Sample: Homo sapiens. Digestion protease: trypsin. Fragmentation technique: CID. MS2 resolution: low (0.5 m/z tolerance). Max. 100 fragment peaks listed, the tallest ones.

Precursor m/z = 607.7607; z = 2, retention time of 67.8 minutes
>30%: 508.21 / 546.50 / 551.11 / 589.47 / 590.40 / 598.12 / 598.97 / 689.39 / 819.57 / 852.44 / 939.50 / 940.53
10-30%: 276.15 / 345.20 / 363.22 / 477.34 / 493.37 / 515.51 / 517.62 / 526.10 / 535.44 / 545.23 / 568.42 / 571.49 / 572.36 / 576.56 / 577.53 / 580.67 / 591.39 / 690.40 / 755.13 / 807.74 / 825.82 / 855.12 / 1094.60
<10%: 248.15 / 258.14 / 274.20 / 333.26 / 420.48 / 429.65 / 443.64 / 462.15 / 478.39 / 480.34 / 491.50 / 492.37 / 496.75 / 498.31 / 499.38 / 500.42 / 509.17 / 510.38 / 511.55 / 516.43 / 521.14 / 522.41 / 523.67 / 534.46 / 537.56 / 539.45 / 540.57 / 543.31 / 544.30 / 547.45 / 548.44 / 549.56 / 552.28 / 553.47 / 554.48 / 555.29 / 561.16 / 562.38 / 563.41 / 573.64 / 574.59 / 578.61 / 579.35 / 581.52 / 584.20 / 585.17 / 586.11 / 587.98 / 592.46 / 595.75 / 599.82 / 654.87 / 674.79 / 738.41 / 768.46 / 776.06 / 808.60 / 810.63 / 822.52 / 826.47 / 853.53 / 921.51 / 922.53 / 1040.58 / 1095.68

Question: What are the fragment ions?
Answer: 248.15 is a2, 258.14 is b2-H2O, 276.15 is b2, 333.26 is y2, 345.20 is b3-H2O, 363.22 is b3, 477.34 is y4, 498.31 is a4, 508.21 is b4-H2O, 509.17 is b4-H2O isotope, 598.97 is precursor-H2O++, 689.39 is y6, 690.40 is y6 isotope, 738.41 is b6, 852.44 is y7, 853.53 is y7 isotope, 921.51 is y8-H2O, 939.50 is y8, 940.53 is y8 isotope, 1040.58 is y9

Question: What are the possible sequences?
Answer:
1. C(+71.04)TSYPDGSWK (good)

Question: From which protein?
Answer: Thrombospondin-1 (THBS1, P07996), residues 562 to 571.

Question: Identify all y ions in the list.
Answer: y2, y4, y6, y7, y8 and y9.

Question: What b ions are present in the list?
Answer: b2, b3 and b6.

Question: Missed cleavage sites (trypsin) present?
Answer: No missed sites.